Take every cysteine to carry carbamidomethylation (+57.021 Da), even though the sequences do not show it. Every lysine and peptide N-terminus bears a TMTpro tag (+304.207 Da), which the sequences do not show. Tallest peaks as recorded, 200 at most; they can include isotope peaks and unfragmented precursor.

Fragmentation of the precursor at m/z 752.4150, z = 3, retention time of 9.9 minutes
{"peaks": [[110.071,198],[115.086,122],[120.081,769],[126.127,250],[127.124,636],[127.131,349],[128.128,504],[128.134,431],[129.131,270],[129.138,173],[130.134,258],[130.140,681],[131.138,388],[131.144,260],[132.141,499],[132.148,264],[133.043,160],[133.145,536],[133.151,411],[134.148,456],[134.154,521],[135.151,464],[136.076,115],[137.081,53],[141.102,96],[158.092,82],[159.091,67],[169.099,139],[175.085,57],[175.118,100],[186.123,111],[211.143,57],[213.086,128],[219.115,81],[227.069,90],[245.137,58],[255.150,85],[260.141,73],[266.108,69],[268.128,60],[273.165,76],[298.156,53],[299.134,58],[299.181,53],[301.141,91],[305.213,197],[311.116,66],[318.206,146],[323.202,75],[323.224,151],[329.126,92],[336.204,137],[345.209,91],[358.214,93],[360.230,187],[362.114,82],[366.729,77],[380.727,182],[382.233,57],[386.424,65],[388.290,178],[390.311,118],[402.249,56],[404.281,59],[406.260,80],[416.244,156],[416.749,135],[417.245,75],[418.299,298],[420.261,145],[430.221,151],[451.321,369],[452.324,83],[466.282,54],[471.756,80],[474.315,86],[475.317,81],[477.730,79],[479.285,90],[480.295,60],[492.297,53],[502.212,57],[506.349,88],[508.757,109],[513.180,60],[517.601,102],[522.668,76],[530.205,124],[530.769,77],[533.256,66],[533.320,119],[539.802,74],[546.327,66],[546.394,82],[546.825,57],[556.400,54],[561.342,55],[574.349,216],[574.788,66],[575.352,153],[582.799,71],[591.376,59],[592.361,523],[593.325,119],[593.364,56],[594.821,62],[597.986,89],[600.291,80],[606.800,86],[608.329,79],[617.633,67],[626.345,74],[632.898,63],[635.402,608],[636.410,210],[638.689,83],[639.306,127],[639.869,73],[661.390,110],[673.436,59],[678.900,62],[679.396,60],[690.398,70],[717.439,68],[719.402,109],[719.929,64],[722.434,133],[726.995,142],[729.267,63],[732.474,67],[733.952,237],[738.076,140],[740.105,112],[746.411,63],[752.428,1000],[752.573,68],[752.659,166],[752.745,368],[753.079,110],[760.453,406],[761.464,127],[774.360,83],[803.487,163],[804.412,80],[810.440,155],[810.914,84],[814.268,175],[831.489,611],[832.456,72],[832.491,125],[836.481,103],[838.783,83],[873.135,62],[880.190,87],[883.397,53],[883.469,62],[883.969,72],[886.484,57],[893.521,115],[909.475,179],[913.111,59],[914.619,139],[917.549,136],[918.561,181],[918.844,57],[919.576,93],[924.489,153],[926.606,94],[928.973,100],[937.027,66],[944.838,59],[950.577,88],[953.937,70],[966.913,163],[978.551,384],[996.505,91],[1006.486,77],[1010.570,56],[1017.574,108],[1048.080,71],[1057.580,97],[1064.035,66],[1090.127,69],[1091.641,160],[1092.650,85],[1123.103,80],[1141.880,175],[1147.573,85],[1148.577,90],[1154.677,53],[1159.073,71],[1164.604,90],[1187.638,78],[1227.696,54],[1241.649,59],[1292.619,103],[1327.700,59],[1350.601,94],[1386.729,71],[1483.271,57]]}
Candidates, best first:
  LSSPAAFLPACNSPSK (99%)
Modifications: only the fixed ones
Theoretical neutral mass: 2254.2277 Da
Precursor error: -2.0 ppm
Explained intensity: 49%
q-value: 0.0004
Measured neutral mass: 2254.223 Da
Order not fixed by the main ion series: P4-A5, P9-A10, P14-S15
Matched peaks: [(120.081, "Imm-F"), (126.127, "reporter"), (127.124, "reporter"), (127.131, "reporter"), (128.128, "reporter"), (128.134, "reporter"), (129.131, "reporter"), (129.138, "reporter"), (130.134, "reporter"), (130.140, "reporter"), (131.138, "reporter"), (131.144, "reporter"), (132.141, "reporter"), (132.148, "reporter"), (133.043, "Imm-C(cam)"), (133.145, "reporter"), (133.151, "reporter"), (134.148, "reporter"), (134.154, "reporter"), (135.151, "reporter"), (299.134, "internal-NSP"), (305.213, "whole tag"), (318.206, "y(3)++"), (329.126, "internal-PAC"), (358.214, "internal-FLP"), (362.114, "internal-CNS"), (418.299, "b(1)"), (451.321, "y(1)"), (452.324, "y(1) iso1"), (530.205, "internal-PACNS"), (574.349, "b(3)-H2O"), (575.352, "b(3)-H2O iso1"), (582.799, "y(8)++"), (592.361, "b(3)"), (593.364, "b(3) iso1"), (635.402, "y(3)"), (636.410, "y(3) iso1"), (722.434, "y(4)"), (746.411, "prec-H2O+++"), (760.453, "b(5)"), (831.489, "b(6)"), (832.491, "b(6) iso1"), (836.481, "y(5)"), (978.551, "b(7)"), (996.505, "y(6)"), (1091.641, "b(8)"), (1092.650, "b(8) iso1"), (1147.573, "y(8)-NH3"), (1148.577, "y(8)-NH3 iso1"), (1164.604, "y(8)")]

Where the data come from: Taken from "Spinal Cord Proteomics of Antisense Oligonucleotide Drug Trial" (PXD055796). The specimen is from Homo sapiens. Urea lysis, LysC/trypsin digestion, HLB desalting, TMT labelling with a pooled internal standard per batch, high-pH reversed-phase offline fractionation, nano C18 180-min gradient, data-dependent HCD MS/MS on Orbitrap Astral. Sample conditions: run type: fraction series; material: spinal cord tissue; extract: high-pH reversed-phase peptide fraction; fraction: 28. The peptides result from digestion with trypsin. Instrument = Orbitrap Astral; fragmentation = HCD.